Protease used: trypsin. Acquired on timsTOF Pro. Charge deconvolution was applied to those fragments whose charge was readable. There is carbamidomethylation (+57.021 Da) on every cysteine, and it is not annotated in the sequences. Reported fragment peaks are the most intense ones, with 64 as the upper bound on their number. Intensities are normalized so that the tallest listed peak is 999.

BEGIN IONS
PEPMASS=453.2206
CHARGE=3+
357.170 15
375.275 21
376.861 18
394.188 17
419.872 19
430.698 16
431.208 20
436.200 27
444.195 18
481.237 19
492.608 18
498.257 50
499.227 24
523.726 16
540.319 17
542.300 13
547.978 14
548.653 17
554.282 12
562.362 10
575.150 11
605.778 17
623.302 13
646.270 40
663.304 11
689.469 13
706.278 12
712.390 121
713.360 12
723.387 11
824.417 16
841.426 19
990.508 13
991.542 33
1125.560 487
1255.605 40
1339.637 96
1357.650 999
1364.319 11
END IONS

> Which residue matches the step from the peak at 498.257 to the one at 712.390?
Observed 214.133, residue mass 214.132, matched to lysine (K) with hydroxyisobutyrylation.

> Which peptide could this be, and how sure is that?
1. TMHFEK(+86.04)HWR, strong

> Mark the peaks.
y3	498.257
y4	712.390
y5	841.426
y7	1125.560
b5	646.270
b6²⁺	430.698
b7²⁺	499.227
y3-NH3	481.237
y5-NH3	824.417
y7-H2O²⁺	554.282
parent	1357.650

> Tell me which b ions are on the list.
b5, b6 and b7.

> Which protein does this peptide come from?
Anaphase-promoting complex subunit 4 (Anapc4, Q91W96), residues 704 to 712.

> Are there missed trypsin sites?
The peptide contains none.